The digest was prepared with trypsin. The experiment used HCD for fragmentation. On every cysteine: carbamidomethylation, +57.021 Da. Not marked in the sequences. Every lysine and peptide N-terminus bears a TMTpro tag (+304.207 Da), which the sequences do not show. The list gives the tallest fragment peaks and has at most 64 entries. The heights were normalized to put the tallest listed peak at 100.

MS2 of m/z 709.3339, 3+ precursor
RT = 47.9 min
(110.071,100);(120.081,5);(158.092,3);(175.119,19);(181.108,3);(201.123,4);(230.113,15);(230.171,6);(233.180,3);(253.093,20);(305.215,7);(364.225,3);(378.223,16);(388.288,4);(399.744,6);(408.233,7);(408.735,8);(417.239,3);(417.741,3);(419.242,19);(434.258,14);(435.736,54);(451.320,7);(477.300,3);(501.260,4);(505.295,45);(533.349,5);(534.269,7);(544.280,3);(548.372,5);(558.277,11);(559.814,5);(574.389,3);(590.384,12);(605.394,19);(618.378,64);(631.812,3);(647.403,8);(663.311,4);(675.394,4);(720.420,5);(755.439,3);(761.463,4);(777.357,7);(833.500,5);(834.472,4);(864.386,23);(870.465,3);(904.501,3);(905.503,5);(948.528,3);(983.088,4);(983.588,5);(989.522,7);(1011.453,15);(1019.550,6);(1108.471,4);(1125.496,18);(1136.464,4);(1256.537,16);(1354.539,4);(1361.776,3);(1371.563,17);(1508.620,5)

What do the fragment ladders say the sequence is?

The precursor, m/z 709.3339 with charge state 3+, has neutral mass 2124.980 Da.

In the y series, reading runs from the C-terminus and begins at water plus a proton (19.018):
y1 175.119: +156.101 = R
y3 419.242: +244.123 = a mass that would fit F + P, or L/I + M
y4 534.269: +115.027 = D
y5 663.311: +129.042 = E
y6 777.357: +114.046 = N
y7 864.386: +87.029 = S
y8 1011.453: +147.067 = F
y9 1125.496: +114.043 = N
y10 1256.537: +131.041 = M
y11 1371.563: +115.026 = D
y12 1508.620: +137.057 = H
Spacing between the final y ion and MH+: 617.37 = an unassigned stretch

b fragments, read from the N-terminus, starting with one proton (1.007):
b1 434.258: +433.251 = E with the terminal +304.21
b2 505.295: +71.037 = A
b3 618.378: +113.083 = L/I
b4 755.439: +137.061 = H
b5 870.465: +115.026 = D

Result: EALHDMNFSNED{244.123}R, incomplete where a mass is shown. L stands for leucine or isoleucine, which have the same mass.

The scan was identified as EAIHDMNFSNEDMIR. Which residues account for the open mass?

244.123 = MI (calculated 244.125)
Total: 2124.989 Da calculated, 2124.980 Da from the precursor.

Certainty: 90%
Fragment assignments:
* 175.119 = y1
* 419.242 = y3
* 534.269 = y4
* 663.311 = y5
* 777.357 = y6
* 864.386 = y7
* 1011.453 = y8
* 1125.496 = y9
* 1256.537 = y10
* 1371.563 = y11
* 1508.620 = y12
* 434.258 = b1
* 505.295 = b2
* 618.378 = b3
* 755.439 = b4
* 378.223 = b4^2
* 870.465 = b5
* 435.736 = b5^2
* 501.260 = b6^2
* 558.277 = b7^2
* 631.812 = b8^2
* 158.092 = y1-17
* 1108.471 = y9-17
* 1354.539 = y11-17
* 477.300 = a2
* 590.384 = a3
* 253.093 = HD internal
* 110.071 = immonium H
* 120.081 = immonium F
* 305.215 = cleaved tag